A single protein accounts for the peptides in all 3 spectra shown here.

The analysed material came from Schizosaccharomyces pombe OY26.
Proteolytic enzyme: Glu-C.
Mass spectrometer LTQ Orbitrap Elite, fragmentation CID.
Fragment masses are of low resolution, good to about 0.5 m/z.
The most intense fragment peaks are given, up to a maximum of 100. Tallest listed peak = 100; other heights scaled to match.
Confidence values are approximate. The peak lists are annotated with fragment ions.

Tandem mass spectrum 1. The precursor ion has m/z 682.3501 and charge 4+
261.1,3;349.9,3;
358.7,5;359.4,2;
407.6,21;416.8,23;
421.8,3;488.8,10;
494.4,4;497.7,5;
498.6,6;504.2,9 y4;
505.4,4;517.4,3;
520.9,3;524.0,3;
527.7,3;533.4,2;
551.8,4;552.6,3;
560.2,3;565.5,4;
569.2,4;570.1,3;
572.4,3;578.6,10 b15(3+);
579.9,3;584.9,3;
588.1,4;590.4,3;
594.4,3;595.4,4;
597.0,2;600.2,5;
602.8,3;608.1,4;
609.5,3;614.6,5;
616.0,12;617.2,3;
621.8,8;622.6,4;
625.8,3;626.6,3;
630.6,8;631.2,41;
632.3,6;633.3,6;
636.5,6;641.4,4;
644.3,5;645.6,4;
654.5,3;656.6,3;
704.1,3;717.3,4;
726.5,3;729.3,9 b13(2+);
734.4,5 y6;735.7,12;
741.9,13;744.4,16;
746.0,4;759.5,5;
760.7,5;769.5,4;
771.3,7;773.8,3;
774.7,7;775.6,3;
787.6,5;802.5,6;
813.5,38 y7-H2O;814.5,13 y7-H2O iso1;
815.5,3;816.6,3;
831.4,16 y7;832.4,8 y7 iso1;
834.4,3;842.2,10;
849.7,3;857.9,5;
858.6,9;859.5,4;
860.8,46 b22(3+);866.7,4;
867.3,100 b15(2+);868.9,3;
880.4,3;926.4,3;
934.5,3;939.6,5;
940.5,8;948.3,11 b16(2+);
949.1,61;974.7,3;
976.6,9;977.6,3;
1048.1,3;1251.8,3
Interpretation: ANFQQAVKKLVNDFEYPTESLRE [99%]

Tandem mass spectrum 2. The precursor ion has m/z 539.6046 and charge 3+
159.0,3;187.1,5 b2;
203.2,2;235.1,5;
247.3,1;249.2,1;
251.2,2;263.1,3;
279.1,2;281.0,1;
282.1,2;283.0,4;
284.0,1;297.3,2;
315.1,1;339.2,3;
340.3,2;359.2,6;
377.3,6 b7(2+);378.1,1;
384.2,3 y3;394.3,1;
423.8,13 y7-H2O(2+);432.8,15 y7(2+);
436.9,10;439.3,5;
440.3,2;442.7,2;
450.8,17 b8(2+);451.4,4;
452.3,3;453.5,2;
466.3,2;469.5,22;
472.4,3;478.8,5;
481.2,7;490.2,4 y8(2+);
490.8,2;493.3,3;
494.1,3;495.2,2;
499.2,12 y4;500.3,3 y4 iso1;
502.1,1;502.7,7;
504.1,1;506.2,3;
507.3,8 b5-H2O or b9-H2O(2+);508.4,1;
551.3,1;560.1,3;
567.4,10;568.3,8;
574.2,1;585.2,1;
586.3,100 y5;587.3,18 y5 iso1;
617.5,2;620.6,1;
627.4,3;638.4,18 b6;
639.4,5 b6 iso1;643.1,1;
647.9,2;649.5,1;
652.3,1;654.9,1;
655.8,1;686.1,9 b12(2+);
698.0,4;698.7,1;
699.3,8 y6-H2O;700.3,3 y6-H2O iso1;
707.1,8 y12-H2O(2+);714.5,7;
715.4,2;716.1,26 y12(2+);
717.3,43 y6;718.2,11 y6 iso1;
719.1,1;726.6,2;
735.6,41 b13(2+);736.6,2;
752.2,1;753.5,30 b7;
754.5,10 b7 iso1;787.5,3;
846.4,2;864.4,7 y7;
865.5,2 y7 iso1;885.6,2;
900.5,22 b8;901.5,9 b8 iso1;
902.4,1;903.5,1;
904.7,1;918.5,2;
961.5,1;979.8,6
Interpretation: SVKPIIDFMSDHVE [99%]

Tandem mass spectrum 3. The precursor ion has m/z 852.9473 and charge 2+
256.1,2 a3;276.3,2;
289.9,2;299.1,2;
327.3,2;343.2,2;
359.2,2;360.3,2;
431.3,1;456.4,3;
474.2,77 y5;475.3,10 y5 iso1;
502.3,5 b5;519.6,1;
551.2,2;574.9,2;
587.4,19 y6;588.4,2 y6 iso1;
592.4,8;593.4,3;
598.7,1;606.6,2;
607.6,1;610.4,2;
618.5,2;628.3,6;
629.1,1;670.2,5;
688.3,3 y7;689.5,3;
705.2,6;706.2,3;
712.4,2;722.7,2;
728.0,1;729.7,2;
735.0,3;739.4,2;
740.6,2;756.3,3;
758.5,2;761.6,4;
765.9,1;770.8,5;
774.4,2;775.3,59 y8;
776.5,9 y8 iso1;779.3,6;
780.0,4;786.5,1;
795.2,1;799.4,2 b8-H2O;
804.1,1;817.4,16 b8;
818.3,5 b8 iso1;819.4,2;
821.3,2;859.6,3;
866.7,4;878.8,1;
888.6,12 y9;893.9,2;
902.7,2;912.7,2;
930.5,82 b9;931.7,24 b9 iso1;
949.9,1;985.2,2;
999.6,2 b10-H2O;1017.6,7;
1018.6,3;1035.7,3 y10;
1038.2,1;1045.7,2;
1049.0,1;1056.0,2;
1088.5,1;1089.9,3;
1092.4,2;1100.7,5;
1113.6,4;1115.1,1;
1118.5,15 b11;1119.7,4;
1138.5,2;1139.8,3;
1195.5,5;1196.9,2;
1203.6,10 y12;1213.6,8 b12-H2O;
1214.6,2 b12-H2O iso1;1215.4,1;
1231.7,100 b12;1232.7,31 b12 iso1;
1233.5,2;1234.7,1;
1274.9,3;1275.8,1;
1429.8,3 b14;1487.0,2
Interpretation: VLAM[Oxidation]APAFISTLPTGAE [99%]

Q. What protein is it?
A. Hexokinase-2 (hxk2, P50521).

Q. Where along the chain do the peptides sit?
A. ANFQQAVKKLVNDFEYPTESLRE (3-25), VLAMAPAFISTLPTGAE (44-60), SVKPIIDFMSDHVE (105-118).

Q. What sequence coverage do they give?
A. 12% of the sequence (54 out of 455 residues).